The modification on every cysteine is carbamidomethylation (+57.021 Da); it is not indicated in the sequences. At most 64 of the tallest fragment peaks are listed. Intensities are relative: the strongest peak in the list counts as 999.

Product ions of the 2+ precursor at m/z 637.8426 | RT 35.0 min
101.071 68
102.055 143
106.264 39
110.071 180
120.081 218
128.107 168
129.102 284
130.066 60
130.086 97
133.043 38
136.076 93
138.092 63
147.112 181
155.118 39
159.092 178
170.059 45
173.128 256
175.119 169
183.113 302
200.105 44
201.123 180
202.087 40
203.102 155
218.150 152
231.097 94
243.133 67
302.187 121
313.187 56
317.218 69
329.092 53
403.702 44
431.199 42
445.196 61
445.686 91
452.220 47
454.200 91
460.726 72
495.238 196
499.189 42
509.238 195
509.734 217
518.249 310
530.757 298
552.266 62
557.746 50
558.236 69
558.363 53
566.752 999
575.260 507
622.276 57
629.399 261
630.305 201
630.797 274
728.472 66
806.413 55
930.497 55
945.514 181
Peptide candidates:
1. VTEGCVAQIVAK, probability 99%
Elemental formula: C54H95N15O18S
Monoisotopic mass: 1273.6700 Da
Error: +0.5 ppm
Bond coverage: 8 of 11
From protein: Tryptophan synthase beta chain-like PALP domain-containing protein (PTTT1_LOCUS30265, A0A8J9T8I4)
Residues: 34-45
Neutral mass: 1273.671 Da
Order not shown by the fragments: V1-T2, G4-C5, Q8-I9
Peak identities: 183.113 = b2-H2O+; 129.102 = y1-H2O+; 629.399 = y6+; 173.128 = a2+; 147.112 = y1+; 945.514 = y9+; 201.123 = b2+; 218.150 = y2+; 102.055 = imm(E); 130.086 = y1-NH3+; 317.218 = y3+; 101.071 = imm(Q); 728.472 = y7+; 313.187 = int AQI; 558.363 = y5+; 133.043 = imm(C(cam))

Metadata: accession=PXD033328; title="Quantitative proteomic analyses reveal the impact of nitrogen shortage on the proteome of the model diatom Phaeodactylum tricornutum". Biological source: Phaeodactylum tricornutum. Sample conditions: strain: Pt1 CCMP2561; material: cells; time: 7 days. Proteins were digested with trypsin. Spectra from Q Exactive HF, fragmentation method HCD.